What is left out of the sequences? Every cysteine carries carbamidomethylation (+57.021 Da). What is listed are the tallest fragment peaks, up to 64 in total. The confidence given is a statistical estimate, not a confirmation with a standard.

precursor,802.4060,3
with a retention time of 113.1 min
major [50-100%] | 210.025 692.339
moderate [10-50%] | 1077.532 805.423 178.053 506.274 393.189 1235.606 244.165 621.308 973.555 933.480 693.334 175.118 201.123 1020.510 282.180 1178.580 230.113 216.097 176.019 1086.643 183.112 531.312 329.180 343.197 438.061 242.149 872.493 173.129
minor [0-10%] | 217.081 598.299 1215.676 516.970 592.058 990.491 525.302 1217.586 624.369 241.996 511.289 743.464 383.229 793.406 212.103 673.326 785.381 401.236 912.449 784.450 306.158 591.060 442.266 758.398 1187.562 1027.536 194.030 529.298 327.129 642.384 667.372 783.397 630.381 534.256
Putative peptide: VTVTQLAASGNQGTGSQIADISMR
ID confidence: very strong, 99%
Alternative assignments: n/a
Chemical formula: C98H169N31O37S
Precursor error: -2.3 ppm
Matched intensity: 55%
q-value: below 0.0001
Protein: UBP1-associated protein 2C (UBA2C, Q9LKA4)
Position in protein: 144-167
Neutral mass: 2404.196 Da
Stretches of unproven order: V1-T2, V3-T4, S9-Q12
Annotation:
| m/z | ion |
|---|---|
| 175.118 | y1 |
| 306.158 | y2 |
| 393.189 | y3 |
| 506.274 | y4 |
| 621.308 | y5 |
| 692.339 | y6 |
| 805.423 | y7 |
| 933.480 | y8 |
| 1020.510 | y9 |
| 1077.532 | y10 |
| 1178.580 | y11 |
| 1235.606 | y12 |
| 201.123 | b2 |
| 401.236 | b4 |
| 529.298 | b5 |
| 642.384 | b6 |
| 784.450 | b8 |
| 1217.586 | y12-18 |
| 673.326 | y13-18^2 |
| 183.112 | b2-18 |
| 282.180 | b3-18 |
| 383.229 | b4-18 |
| 511.289 | b5-18 |
| 624.369 | b6-18 |
| 173.129 | a2 |
| 212.103 | TQ-18 internal |
| 230.113 | TQ internal |
| 242.149 | QL internal |
| 329.180 | VTQ internal |
| 343.197 | TQL internal |
| 442.266 | VTQL internal |
Likely interfering peptide: GASSSELTEIVSTVPK, 2+, precursor 802.92. Ions: b3 216.097, y2 244.165, y5 531.312, y6 630.381, y7 743.464, y9 973.555, y10 1086.643, y11 1215.676

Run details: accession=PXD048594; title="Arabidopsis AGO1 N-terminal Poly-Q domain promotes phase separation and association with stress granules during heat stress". Source species: Arabidopsis thaliana. Sample conditions: material: seedlings, GFP immunoprecipitate. The proteins had been digested by trypsin. For these measurements the instrument was Q Exactive Plus.